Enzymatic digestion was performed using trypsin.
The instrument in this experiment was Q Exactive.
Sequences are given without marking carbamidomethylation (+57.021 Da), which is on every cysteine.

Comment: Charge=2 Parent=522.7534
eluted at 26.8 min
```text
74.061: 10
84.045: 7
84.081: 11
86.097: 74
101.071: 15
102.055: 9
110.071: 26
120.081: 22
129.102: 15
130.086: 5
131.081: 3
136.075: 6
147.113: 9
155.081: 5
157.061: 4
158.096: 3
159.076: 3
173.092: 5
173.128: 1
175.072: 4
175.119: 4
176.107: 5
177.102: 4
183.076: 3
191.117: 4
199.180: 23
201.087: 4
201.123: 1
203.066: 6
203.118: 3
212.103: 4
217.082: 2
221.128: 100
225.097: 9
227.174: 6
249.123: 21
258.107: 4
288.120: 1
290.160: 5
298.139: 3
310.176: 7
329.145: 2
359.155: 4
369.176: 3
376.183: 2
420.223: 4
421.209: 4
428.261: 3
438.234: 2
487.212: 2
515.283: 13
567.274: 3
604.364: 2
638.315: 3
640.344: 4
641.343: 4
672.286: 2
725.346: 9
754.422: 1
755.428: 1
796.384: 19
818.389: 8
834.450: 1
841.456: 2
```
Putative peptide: TFASAEQYK
P(correct): 99%
Not ruled out: none
Elemental formula: C47H69N11O16
Precursor error: -0.1 ppm
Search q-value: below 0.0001
Matched peaks:
```text
74.061: 10 = a1
84.045: 7 = Imm-E-H2O
84.081: 11 = Imm-K-NH3
86.097: 74 = none
101.071: 15 = Imm-Q
102.055: 9 = Imm-E
110.071: 26 = none
120.081: 22 = Imm-F
129.102: 15 = y1-H2O
130.086: 5 = y1-NH3
131.081: 3 = none
136.075: 6 = Imm-Y
147.113: 9 = y1
155.081: 5 = none
157.061: 4 = none
158.096: 3 = none
159.076: 3 = none
173.092: 5 = none
173.128: 1 = none
175.072: 4 = none
175.119: 4 = none
176.107: 5 = none
177.102: 4 = none
183.076: 3 = none
191.117: 4 = none
199.180: 23 = none
201.087: 4 = none
201.123: 1 = none
203.066: 6 = none
203.118: 3 = none
212.103: 4 = none
217.082: 2 = none
221.128: 100 = a2
225.097: 9 = none
227.174: 6 = none
249.123: 21 = b2
258.107: 4 = none
288.120: 1 = int SAE
290.160: 5 = none
298.139: 3 = none
310.176: 7 = y2
329.145: 2 = int AEQ
359.155: 4 = int ASAE
369.176: 3 = none
376.183: 2 = none
420.223: 4 = y3-H2O
421.209: 4 = y3-NH3
428.261: 3 = none
438.234: 2 = y3
487.212: 2 = none
515.283: 13 = none
567.274: 3 = y4
604.364: 2 = none
638.315: 3 = y5
640.344: 4 = none
641.343: 4 = none
672.286: 2 = none
725.346: 9 = y6
754.422: 1 = none
755.428: 1 = none
796.384: 19 = y7
818.389: 8 = none
834.450: 1 = none
841.456: 2 = none
```